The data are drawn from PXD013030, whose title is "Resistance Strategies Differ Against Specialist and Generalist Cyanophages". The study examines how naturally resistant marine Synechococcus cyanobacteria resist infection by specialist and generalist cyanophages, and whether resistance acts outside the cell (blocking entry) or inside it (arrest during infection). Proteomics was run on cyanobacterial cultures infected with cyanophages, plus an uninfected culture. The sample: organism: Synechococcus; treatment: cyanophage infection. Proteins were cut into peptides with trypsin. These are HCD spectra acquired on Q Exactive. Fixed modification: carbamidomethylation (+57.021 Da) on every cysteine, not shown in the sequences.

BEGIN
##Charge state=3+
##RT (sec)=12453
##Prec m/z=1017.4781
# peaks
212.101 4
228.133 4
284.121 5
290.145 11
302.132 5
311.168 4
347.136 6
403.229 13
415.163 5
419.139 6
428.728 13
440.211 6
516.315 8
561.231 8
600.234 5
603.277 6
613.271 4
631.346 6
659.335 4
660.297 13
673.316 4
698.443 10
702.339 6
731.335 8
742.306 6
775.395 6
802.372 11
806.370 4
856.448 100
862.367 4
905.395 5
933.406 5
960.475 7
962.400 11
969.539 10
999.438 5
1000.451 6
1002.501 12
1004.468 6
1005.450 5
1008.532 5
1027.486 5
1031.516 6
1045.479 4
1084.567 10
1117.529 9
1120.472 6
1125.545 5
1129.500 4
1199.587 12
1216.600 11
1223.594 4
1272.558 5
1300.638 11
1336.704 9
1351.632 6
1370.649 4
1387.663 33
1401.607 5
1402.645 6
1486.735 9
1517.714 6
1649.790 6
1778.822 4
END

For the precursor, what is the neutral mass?
3049.412 Da, which is the difference m/z − 1.00728 multiplied by 3.

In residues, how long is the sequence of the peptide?
The peptide has 27 residues.

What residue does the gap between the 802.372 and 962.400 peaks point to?
The gap amounts to 160.028; the matching residue is cysteine (C) with carbamidomethylation at residue mass 160.031.

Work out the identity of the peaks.
212.10 → int PN
228.13 → int QV
284.12 → b3-H2O
290.15 → y2
302.13 → b3
311.17 → int PNV
347.14 → int SMQ
403.23 → y3
415.16 → b4-H2O
419.14 → int STDD
428.73 → y7^2
440.21 → int PNVE
516.32 → y4
561.23 → b5
603.28 → int PNVEY
631.35 → y5
660.30 → b6
702.34 → int PNVEYV
731.34 → b7
802.37 → b8
856.45 → y7
962.40 → b9
969.54 → y8
1084.57 → y9
1199.59 → y10
1272.56 → b12
1300.64 → y11
1370.65 → y12-NH3
1387.66 → y12
1401.61 → b13
1486.74 → y13
1649.79 → y14
1778.82 → y15

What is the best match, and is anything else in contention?
1. DVSMQVAACPNVEYVSTDDIPQDIIDR 90%

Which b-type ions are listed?
b3, b5, b6, b7, b8, b9, b12 and b13.